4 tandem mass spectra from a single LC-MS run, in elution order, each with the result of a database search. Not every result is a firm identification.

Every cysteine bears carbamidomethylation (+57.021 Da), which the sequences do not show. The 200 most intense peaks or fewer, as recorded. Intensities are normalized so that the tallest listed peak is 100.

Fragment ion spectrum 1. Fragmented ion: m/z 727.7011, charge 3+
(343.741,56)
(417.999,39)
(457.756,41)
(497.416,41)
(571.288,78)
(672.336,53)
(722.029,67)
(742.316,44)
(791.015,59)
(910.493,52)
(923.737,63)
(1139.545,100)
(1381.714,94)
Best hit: RDAIDTKNQADSVVYQTEK
Chance of being right: 60%
Alternatives: something unlisted [40%]
Marked peaks: 1139.545 y10, 571.288 b5, 672.336 b6, 722.029 precursor-NH3^3

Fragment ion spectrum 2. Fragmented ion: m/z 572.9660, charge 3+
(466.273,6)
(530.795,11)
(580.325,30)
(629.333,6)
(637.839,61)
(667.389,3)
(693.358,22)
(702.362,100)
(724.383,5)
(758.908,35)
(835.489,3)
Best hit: ELAEMGLDRIAWGQK
Chance of being right: 60%
Alternatives: something unlisted [40%]
Marked peaks: 637.839 y11^2, 702.362 y12^2, 693.358 b12^2, 629.333 y11-NH3^2

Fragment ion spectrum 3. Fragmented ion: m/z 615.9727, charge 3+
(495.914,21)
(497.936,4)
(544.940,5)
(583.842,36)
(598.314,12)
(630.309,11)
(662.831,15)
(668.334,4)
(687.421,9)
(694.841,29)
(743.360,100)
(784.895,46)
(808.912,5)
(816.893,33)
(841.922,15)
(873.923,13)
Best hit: VNFPEVPRGGENEVM[Oxidation]R
Chance of being right: 90%
Explained intensity: 78%
Marked peaks: 630.309 y11^2, 694.841 y12^2, 743.360 y13^2, 816.893 y14^2, 873.923 y15^2, 598.314 y11-CH4SO^2, 662.831 y12-CH4SO^2, 784.895 y14-CH4SO^2, 841.922 y15-CH4SO^2, 668.334 b6-H2O

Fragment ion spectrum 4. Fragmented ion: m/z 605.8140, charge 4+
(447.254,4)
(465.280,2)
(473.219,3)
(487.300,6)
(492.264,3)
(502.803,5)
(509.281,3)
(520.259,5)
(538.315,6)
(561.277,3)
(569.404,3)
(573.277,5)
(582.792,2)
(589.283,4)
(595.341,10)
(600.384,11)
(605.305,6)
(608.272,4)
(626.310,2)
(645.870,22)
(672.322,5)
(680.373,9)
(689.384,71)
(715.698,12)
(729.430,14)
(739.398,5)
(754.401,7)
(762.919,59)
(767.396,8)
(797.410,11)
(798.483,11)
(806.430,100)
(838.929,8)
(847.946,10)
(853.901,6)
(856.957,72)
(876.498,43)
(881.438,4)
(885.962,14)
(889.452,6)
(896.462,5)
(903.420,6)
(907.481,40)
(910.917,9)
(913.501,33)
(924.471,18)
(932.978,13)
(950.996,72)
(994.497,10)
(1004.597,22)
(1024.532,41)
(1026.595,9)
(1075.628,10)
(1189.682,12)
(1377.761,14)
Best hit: FAGPFSTTSFSTNAKFEIRSPK
Chance of being right: 99%
Explained intensity: 77%
Marked peaks: 487.300 y4, 600.384 y5, 729.430 y6, 876.498 y7, 1004.597 y8, 502.803 y8^2, 1075.628 y9, 538.315 y9^2, 1189.682 y10, 595.341 y10^2, 645.870 y11^2, 1377.761 y12, 689.384 y12^2, 762.919 y13^2, 806.430 y14^2, 856.957 y15^2, 907.481 y16^2, 950.996 y17^2, 1024.532 y18^2, 715.698 y19^3, 520.259 b5, 910.917 b17^2, 680.373 y12-H2O^2, 754.401 y13-NH3^2, 847.946 y15-H2O^2, 589.283 b6-H2O, 492.264 a5

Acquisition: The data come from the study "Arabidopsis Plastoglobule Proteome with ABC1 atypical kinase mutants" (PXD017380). Sample origin: Arabidopsis thaliana. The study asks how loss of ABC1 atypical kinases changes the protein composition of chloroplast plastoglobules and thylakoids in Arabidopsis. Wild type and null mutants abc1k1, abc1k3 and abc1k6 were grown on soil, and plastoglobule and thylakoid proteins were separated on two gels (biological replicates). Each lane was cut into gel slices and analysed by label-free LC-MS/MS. Enzyme used for proteolysis: trypsin. Measurements were performed with Q Exactive as the instrument.